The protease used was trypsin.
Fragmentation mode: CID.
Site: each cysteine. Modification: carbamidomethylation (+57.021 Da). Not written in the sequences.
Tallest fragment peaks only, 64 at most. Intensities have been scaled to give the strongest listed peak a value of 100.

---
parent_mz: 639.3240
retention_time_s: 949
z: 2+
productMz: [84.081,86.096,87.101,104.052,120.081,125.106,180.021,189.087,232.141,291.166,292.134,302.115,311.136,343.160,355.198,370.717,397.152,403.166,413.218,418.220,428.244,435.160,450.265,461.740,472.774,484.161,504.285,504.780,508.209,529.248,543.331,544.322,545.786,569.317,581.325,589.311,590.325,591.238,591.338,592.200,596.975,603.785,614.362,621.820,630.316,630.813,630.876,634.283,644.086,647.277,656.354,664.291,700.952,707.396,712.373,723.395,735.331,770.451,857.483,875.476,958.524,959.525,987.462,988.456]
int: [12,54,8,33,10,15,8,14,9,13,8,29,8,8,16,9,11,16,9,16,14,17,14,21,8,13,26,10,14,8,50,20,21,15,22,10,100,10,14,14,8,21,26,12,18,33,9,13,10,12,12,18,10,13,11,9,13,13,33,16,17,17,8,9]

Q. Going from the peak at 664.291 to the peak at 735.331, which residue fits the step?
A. Gap 71.040: alanine (A), residue mass 71.037.

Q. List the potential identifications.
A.
- TSMTSGVAPTLGR 0.90

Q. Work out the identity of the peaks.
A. 86.096 -> L/I immonium | 87.101 -> L/I immonium M+1 | 104.052 -> M immonium | 189.087 -> b2+ | 232.141 -> y2+ | 292.134 -> a3+ | 302.115 -> b3-H2O+ | 403.166 -> b4-H2O+ | 508.209 -> b5+ | 543.331 -> y5+ | 614.362 -> y6+ | 630.316 -> precursor-H2O++ | 630.813 -> precursor-NH3++ | 664.291 -> b7+ | 735.331 -> b8+ | 770.451 -> y8+ | 857.483 -> y9+ | 958.524 -> y10+ | 959.525 -> y10+ M+1

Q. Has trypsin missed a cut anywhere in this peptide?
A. No, none.

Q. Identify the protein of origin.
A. IQ domain-containing protein N (A0A9L0S995), residues 2087 to 2099 (not unique: other genes encoding it, 1).

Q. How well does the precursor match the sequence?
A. The m/z should be 639.3295 in theory, so the error is -8.7 ppm.

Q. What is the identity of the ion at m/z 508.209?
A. The signal at m/z 508.209 is annotated b5+: the first 5 residues (TSMTS), charge 1+.